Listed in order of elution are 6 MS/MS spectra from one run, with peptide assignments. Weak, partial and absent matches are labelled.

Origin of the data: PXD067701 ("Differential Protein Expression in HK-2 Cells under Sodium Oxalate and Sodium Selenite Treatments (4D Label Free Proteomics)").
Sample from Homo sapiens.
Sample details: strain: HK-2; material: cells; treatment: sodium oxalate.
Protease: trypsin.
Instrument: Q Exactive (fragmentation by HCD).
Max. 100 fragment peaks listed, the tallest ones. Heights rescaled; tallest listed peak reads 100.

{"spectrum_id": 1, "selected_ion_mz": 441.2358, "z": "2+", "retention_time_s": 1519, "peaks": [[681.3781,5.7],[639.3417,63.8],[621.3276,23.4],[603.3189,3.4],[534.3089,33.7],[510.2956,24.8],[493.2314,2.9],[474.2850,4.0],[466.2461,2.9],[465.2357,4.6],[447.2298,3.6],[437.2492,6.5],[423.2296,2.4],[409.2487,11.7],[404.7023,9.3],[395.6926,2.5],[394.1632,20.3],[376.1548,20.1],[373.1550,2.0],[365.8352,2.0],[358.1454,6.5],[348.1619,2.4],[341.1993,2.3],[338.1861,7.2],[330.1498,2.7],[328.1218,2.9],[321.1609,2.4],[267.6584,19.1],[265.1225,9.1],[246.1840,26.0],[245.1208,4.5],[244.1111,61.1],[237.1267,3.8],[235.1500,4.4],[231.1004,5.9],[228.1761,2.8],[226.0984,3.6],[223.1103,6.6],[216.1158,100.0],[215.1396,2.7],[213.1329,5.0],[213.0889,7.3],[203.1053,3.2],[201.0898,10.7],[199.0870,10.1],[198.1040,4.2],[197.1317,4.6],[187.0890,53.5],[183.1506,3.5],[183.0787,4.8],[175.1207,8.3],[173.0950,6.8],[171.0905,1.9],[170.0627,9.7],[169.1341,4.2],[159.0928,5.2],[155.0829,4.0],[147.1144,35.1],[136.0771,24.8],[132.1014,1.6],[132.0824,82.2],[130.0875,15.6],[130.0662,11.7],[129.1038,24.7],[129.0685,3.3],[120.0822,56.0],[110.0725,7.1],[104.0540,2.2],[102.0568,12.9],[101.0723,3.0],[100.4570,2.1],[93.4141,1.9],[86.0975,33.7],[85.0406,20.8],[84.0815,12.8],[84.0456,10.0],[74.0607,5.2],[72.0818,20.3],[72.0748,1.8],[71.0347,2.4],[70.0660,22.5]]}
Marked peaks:
mz,ion
175.12,y1 +R
338.19,y2 +Y
534.31,y4 +PV
267.66,y4^2
681.38,y5 +F
201.09,b2 +EA
348.16,b3 +F
321.16,y2-NH3
183.08,b2-H2O
330.15,b3-H2O
102.06,a1
173.10,a2
70.07,immonium P
72.08,immonium V
84.05,immonium E-H2O
120.08,immonium F
136.08,immonium Y
Interpretation: EAFPVYR
Match probability: 40%
Measured neutral mass: 880.457 Da

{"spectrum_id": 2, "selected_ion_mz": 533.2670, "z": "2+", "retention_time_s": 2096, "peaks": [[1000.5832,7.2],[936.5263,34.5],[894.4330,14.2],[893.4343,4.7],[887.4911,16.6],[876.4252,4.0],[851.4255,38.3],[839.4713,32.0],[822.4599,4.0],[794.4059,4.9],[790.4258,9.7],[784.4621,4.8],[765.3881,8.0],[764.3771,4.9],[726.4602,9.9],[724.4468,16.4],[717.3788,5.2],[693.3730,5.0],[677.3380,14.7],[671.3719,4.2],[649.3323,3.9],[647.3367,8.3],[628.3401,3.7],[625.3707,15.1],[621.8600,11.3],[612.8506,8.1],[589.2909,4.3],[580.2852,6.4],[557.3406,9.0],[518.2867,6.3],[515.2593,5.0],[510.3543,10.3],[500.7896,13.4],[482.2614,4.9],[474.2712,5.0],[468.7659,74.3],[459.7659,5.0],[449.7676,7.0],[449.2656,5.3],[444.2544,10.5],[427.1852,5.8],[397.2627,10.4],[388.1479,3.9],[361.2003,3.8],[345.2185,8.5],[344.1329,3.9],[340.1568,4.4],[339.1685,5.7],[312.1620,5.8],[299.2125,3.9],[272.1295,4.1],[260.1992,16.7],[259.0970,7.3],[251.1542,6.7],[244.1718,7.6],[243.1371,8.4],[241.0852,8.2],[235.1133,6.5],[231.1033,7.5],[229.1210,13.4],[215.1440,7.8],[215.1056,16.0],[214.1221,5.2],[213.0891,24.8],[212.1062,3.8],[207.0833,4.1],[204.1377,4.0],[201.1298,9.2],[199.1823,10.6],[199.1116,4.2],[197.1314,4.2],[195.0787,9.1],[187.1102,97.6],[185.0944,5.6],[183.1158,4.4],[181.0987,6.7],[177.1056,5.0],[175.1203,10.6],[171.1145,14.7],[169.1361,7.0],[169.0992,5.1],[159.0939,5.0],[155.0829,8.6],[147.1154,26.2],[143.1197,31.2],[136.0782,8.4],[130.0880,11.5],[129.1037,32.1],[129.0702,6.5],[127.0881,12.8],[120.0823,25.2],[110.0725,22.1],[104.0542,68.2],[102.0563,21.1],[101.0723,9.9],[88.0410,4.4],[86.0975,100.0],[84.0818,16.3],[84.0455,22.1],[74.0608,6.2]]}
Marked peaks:
mz,ion
147.12,y1 +K
260.20,y2 +L
518.29,y4 +EE
647.34,y5 +E
794.41,y6 +F
851.43,y7 +G
215.11,b2 +DV
272.13,b3 +G
129.10,y1-H2O
130.09,y1-NH3
88.04,a1
187.11,a2
84.05,immonium E-H2O
84.08,immonium K-NH3
86.10,immonium L/I
102.06,immonium E
120.08,immonium F
Interpretation: DVGFEEELK
Match probability: 85%
Backbone bonds with an ion: 6 of 8 | Measured neutral mass: 1064.519 Da

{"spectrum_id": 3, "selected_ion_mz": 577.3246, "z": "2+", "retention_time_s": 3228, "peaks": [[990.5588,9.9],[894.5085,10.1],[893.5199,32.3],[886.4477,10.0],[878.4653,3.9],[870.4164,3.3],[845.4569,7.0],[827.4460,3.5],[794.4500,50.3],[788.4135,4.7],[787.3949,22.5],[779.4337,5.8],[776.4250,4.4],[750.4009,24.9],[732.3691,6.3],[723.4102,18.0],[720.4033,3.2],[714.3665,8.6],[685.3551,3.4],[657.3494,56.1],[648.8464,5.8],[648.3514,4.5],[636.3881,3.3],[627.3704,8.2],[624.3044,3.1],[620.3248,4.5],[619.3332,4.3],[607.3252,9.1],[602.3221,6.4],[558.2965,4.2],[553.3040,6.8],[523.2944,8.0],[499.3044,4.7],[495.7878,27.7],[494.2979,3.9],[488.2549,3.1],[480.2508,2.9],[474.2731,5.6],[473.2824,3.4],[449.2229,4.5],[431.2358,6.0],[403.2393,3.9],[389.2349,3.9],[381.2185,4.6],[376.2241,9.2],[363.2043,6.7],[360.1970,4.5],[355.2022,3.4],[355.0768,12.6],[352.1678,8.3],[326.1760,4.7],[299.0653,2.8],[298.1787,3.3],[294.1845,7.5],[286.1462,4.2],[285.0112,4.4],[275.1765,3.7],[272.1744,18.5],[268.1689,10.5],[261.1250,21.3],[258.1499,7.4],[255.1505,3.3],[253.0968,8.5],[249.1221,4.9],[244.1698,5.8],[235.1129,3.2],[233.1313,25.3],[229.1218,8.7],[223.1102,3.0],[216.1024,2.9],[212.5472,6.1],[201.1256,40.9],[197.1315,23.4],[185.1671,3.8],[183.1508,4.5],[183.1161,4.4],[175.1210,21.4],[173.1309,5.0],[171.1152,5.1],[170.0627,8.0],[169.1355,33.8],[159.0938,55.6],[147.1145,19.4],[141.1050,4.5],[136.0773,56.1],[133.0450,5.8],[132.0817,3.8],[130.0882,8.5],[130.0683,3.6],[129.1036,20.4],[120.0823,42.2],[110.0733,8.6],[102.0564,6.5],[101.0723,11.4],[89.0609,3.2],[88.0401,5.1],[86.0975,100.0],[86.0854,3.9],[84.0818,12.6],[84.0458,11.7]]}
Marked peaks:
mz,ion
147.11,y1 +K
275.18,y2 +Q
376.22,y3 +T
523.29,y4 +F
636.39,y5 +L
723.41,y6 +S
794.45,y7 +A
893.52,y8 +V
990.56,y9 +P
495.79,y9^2
261.13,b2 +YP
360.20,b3 +V
431.24,b4 +A
129.10,y1-H2O
130.09,y1-NH3
258.15,y2-NH3
233.13,a2
403.24,a4
268.17,internal PVA
355.20,internal PVAS
84.05,immonium Q-NH3
84.08,immonium K-NH3
86.10,immonium L/I
101.07,immonium Q
120.08,immonium F
136.08,immonium Y
Interpretation: YPVASLFTQK
Match probability: 99%
Backbone bonds with an ion: 9 of 9 | Measured neutral mass: 1152.635 Da

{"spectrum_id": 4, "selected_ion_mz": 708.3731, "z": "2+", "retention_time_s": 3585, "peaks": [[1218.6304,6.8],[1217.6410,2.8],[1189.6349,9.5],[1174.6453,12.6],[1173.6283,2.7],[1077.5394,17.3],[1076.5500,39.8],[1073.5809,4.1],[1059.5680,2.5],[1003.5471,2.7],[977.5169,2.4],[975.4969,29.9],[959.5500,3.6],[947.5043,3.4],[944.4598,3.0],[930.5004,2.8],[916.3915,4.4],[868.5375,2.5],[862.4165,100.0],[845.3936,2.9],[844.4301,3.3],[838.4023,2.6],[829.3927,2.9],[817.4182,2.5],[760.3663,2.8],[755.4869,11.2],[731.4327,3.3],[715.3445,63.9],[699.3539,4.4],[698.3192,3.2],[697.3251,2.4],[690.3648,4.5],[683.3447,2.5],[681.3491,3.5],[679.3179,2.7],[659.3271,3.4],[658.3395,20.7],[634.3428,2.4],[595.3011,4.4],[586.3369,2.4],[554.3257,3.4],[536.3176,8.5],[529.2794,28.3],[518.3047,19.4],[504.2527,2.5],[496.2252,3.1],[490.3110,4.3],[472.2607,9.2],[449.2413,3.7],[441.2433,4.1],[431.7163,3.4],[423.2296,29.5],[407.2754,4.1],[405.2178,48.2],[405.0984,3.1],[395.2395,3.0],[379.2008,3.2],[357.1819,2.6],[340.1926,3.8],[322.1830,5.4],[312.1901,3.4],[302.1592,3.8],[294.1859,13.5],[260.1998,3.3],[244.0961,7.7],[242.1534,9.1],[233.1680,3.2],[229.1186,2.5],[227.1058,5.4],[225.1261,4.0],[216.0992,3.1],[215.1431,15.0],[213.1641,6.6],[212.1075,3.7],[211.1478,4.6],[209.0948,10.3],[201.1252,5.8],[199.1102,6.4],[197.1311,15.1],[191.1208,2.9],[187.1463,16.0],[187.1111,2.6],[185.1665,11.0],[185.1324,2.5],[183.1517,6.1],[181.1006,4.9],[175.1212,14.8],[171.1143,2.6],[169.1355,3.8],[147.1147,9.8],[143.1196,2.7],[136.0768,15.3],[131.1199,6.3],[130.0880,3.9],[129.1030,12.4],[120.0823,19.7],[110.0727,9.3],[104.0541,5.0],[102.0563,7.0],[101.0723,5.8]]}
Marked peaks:
mz,ion
175.12,y1 +R
472.26,y4 +PAE
529.28,y5 +G
715.34,y7 +GE
862.42,y8 +F
431.72,y8^2
975.50,y9 +L
1076.55,y10 +T
1189.63,y11 +I
227.11,b2 +EP
340.19,b3 +I
441.24,b4 +T
554.33,b5 +L
698.32,y7-NH3
845.39,y8-NH3
209.09,b2-H2O
322.18,b3-H2O
423.23,b4-H2O
536.32,b5-H2O
102.06,a1
199.11,a2
183.15,internal PI-CO
187.15,internal IT-CO
197.13,internal IT-H2O
211.15,internal PI
215.14,internal IT
244.10,internal GEG
120.08,immonium F
Interpretation: EPITLFGEGPAER
Match probability: 99%
Backbone bonds with an ion: 8 of 12 | Measured neutral mass: 1414.732 Da

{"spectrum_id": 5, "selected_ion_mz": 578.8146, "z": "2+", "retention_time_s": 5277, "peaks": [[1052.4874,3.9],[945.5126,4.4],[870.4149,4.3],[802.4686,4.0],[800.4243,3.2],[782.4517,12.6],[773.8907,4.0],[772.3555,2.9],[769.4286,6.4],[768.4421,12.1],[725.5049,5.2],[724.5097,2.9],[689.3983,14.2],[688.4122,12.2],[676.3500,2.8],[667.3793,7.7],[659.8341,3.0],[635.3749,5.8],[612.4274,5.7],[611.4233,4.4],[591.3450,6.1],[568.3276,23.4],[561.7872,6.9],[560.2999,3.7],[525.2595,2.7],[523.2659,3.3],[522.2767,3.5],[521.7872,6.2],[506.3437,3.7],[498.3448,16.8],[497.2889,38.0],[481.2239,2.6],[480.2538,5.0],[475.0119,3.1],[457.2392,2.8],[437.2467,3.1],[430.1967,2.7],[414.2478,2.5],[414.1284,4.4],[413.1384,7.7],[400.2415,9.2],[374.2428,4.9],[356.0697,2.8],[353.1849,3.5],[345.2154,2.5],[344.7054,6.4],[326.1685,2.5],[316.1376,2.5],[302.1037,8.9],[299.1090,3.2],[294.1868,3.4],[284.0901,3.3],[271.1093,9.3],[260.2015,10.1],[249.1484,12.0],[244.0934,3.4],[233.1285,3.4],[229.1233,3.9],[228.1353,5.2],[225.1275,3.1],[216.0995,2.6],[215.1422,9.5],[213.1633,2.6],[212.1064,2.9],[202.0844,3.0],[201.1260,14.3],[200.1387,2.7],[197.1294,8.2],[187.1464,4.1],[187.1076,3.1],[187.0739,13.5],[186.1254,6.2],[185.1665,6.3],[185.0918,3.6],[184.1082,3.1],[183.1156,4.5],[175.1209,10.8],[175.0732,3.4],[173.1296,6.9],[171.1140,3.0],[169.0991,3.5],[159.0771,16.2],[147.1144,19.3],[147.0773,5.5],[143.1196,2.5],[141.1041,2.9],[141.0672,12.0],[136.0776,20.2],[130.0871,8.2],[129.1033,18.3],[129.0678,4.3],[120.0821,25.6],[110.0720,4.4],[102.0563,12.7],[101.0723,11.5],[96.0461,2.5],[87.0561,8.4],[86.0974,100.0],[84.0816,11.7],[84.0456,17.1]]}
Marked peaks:
mz,ion
147.11,y1 +K
260.20,y2 +L
506.34,y4 +FV
635.37,y5 +E
782.45,y6 +F
945.51,y7 +Y
521.79,y8^2 +P
212.11,b2 +NP
129.10,y1-H2O
130.09,y1-NH3
87.06,a1
184.11,a2
84.05,immonium E-H2O
84.08,immonium K-NH3
86.10,immonium L/I
102.06,immonium E
120.08,immonium F
136.08,immonium Y
Interpretation: NPYFEFVLK
Match probability: 95%
Backbone bonds with an ion: 7 of 8 | Measured neutral mass: 1155.615 Da

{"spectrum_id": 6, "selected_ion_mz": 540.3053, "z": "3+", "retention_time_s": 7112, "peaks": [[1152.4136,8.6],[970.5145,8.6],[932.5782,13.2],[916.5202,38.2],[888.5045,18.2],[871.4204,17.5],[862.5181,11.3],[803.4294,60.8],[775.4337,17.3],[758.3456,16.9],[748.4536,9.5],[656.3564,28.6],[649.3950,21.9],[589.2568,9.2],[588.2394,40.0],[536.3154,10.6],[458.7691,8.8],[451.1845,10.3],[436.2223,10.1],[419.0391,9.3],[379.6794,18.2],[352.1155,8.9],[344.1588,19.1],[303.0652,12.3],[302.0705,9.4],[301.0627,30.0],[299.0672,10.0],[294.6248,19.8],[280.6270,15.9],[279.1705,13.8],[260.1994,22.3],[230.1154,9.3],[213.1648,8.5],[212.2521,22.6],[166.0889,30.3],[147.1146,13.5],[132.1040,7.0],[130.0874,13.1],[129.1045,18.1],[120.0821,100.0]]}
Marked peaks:
mz,ion
147.11,y1 +K
260.20,y2 +L
536.32,y4 +FE
649.40,y5 +L
748.45,y6 +V
932.58,y8 +AL
352.12,b3 +C(+39.99)HA
451.18,b4 +V
588.24,b5 +H
294.62,b5^2
344.16,b6^2 +V
758.35,b7 +A
379.68,b7^2
871.42,b8 +L
436.22,b8^2
970.51,b9 +V
129.10,y1-H2O
130.09,y1-NH3
120.08,immonium F
Interpretation: C(+39.99)HAVHVALVLFELK
Match probability: 70%
Measured neutral mass: 1617.894 Da